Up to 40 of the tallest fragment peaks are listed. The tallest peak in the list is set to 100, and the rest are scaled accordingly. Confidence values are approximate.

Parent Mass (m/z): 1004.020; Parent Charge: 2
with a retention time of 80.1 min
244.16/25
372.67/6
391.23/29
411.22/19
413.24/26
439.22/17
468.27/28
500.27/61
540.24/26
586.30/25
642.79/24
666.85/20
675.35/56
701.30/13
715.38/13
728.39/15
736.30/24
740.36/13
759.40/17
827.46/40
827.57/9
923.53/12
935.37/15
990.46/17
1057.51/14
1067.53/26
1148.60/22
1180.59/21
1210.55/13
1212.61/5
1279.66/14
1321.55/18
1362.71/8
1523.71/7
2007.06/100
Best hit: IALN[+0.9840]SIDVLYDSMEVVPK
Estimated confidence: likely, 65%
Peak identities:
244.16/25 y2
372.67/6 none
391.23/29 none
411.22/19 none
413.24/26 b4
439.22/17 none
468.27/28 none
500.27/61 b5
540.24/26 none
586.30/25 none
642.79/24 none
666.85/20 none
675.35/56 none
701.30/13 none
715.38/13 none
728.39/15 b7
736.30/24 none
740.36/13 none
759.40/17 none
827.46/40 b8
827.57/9 none
923.53/12 none
935.37/15 none
990.46/17 none
1057.51/14 none
1067.53/26 none
1148.60/22 none
1180.59/21 y10
1210.55/13 none
1212.61/5 none
1279.66/14 y11
1321.55/18 none
1362.71/8 none
1523.71/7 none
2007.06/100 none

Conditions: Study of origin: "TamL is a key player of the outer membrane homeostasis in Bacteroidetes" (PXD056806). The analysed material came from Flavobacterium johnsoniae. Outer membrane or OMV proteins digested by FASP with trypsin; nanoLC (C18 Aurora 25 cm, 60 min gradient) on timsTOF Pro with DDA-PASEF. Sample details: medium: CYE medium. The proteins were cleaved with trypsin. Run on timsTOF Pro.